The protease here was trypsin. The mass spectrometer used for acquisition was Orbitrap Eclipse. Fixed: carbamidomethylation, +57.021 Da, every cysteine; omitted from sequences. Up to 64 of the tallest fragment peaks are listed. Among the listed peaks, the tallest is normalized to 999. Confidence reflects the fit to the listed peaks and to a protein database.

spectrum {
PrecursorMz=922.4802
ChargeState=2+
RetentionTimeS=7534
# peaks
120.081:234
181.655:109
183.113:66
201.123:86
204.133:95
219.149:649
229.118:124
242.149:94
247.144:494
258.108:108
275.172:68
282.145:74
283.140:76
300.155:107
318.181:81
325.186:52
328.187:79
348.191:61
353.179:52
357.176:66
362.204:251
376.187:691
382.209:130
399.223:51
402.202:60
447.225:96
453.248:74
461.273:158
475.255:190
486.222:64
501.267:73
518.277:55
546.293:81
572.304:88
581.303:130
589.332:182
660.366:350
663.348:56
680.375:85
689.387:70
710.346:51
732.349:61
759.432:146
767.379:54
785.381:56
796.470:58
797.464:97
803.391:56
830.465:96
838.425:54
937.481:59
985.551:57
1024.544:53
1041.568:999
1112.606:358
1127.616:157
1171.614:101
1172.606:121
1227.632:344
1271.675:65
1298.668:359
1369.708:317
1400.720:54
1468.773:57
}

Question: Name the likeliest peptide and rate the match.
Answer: {"FVEVAADAPNAVAQVSAGK": 0.99}

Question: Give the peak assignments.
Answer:
- 120.081: imm. F
- 201.123: int. VE-CO
- 204.133: y2
- 219.149: a2
- 229.118: int. VE
- 242.149: int. VAA
- 247.144: b2
- 258.108: int. AAD
- 275.172: y3
- 282.145: int. EVA-H2O
- 283.140: int. APN
- 300.155: int. EVA
- 328.187: int. VEV
- 348.191: a3
- 357.176: int. VAAD
- 362.204: y4
- 376.187: b3
- 382.209: int. PNAV
- 399.223: int. VEVA
- 453.248: int. PNAVA
- 461.273: y5
- 475.255: b4
- 546.293: b5
- 572.304: y6-NH3
- 581.303: int. PNAVAQ
- 589.332: y6
- 660.366: y7
- 732.349: b7
- 759.432: y8
- 785.381: b8-H2O
- 803.391: b8
- 830.465: y9
- 1024.544: y11-NH3
- 1041.568: y11
- 1112.606: y12
- 1227.632: y13
- 1298.668: y14
- 1369.708: y15
- 1468.773: y16

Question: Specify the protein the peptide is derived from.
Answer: Long-chain-fatty-acid--AMP ligase FadD32 (fadD32, O53580), residues 383 to 401.

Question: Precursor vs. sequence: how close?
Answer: Calc. m/z 922.4811, error -0.9 ppm.

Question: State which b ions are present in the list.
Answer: b2, b3, b4, b5, b7 and b8.